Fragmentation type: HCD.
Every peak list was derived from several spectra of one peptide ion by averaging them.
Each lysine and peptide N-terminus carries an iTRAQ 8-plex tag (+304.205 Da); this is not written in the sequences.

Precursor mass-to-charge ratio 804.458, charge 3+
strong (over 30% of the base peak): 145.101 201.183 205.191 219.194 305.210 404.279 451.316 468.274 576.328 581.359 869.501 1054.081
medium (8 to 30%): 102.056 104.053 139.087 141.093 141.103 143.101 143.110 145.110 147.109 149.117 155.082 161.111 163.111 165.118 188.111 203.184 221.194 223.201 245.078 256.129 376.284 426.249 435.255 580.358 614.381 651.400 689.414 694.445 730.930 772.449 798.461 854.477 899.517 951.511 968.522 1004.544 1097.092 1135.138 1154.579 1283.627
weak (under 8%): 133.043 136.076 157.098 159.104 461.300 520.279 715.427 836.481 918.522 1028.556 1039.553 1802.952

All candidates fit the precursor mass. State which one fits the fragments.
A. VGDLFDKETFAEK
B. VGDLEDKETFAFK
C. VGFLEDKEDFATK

Pick A, VGDLFDKETFAEK.

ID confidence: high
Peak identities:
451.316	y1
580.358	y2
651.400	y3
798.461	y4
899.517	y5
1028.556	y6
730.930	y7^2
918.522	y10^2
1004.544	y12^2
404.279	b1
461.300	b2
576.328	b3
689.414	b4
836.481	b5
951.511	b6
376.284	a1
102.056	imm E
305.210	cleaved tag